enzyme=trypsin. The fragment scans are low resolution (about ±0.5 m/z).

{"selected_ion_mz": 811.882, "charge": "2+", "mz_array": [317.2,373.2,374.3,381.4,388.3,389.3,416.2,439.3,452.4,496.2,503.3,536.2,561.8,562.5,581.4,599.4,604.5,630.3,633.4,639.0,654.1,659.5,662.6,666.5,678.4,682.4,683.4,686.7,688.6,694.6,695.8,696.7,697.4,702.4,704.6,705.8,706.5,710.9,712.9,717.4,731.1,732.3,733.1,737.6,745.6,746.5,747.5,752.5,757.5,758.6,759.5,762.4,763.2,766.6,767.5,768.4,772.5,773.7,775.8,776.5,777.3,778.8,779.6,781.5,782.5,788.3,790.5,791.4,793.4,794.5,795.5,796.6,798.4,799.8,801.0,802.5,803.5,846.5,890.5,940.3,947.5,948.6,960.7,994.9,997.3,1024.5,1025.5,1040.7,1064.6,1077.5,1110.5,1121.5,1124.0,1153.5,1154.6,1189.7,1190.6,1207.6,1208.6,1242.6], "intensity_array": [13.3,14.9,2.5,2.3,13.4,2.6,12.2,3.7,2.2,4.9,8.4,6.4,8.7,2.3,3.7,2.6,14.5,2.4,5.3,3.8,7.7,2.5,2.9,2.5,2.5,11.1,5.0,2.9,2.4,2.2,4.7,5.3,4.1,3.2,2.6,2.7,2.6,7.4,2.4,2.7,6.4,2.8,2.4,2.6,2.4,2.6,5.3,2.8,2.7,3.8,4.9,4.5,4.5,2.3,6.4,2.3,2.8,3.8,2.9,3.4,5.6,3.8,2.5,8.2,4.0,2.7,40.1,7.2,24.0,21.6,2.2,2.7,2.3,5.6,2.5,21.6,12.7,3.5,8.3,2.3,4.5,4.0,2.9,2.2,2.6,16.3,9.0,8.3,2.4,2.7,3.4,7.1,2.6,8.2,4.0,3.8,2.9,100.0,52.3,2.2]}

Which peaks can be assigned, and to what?
381.4 (y3 +SFK), 633.4 (y5 +HD), 846.5 (y7 +NV), 947.5 (y8 +T), 1207.6 (y10 +PY), 604.5 (y10^2+), 317.2 (b3 +MAN), 416.2 (b4 +V), 777.3 (b7 +PYT), 1242.6 (b11), 1189.7 (y10-H2O), 759.5 (b7-H2O), 388.3 (a4), 1208.6 (y10 iso1)

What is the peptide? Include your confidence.
MANVPYTNVHDSFK (very strong, 99%)